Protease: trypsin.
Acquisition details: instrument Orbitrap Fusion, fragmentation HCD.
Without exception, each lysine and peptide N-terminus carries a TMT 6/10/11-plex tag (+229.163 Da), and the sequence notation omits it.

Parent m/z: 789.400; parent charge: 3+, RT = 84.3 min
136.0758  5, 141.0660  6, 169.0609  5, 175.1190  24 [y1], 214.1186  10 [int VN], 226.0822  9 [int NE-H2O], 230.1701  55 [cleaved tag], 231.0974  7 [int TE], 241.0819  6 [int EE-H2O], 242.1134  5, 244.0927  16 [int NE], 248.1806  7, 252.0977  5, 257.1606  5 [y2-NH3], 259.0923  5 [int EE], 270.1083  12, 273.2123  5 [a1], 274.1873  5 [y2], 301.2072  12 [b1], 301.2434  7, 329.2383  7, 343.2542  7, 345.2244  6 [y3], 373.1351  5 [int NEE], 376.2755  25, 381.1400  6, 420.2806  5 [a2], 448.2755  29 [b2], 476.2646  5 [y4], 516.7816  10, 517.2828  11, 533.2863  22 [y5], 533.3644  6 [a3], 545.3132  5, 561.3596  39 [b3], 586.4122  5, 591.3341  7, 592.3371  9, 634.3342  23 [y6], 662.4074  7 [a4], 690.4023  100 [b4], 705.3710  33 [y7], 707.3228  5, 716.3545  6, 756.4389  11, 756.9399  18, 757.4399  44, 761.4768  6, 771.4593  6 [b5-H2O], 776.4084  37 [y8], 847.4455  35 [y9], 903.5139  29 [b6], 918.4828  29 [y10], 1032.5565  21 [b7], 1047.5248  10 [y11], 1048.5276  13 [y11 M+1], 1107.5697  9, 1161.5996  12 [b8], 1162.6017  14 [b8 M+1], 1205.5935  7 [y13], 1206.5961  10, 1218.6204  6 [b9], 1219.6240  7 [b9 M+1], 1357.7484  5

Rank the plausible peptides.
AFIEVNEEGTEAAAATGMAVR (very strong)

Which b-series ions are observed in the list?
b1, b2, b3, b4, b6, b7, b8 and b9.